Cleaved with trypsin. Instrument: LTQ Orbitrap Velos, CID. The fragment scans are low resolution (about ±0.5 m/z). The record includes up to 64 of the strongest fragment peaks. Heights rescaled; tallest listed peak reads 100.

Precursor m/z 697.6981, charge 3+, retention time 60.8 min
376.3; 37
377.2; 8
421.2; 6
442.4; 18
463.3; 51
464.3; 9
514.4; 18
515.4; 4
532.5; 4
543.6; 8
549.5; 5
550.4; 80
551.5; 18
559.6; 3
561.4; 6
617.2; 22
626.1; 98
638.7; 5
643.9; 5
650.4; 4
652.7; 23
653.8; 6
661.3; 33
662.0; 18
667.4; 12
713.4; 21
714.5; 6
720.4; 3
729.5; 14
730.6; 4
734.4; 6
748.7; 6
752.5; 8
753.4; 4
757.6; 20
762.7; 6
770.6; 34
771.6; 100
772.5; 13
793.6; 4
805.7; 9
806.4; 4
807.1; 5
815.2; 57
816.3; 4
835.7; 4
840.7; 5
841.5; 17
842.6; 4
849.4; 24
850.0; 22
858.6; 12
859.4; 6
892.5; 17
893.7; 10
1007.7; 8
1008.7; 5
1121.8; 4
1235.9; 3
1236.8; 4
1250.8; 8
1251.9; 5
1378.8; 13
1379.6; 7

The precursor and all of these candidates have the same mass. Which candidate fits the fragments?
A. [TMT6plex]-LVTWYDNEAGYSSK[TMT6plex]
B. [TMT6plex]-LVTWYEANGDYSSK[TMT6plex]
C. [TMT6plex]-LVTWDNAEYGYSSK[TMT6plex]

Answer: A

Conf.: 99%
Peak labels: y1 376.3 | y1 M+1 377.2 | b2 442.4 | y2 463.3 | y2 M+1 464.3 | y3 550.4 | y3 M+1 551.5 | b7^2 561.4 | b8^2 626.1 | b9^2 661.3 | y4 713.4 | y4 M+1 714.5 | b4 729.5 | b4 M+1 730.6 | y5-H2O 752.5 | y5 770.6 | b11^2 771.6 | b12^2 815.2 | y6 841.5 | y6 M+1 842.6 | b13-H2O^2 849.4 | b13^2 858.6 | b5 892.5 | b5 M+1 893.7 | b10 1378.8 | b10 M+1 1379.6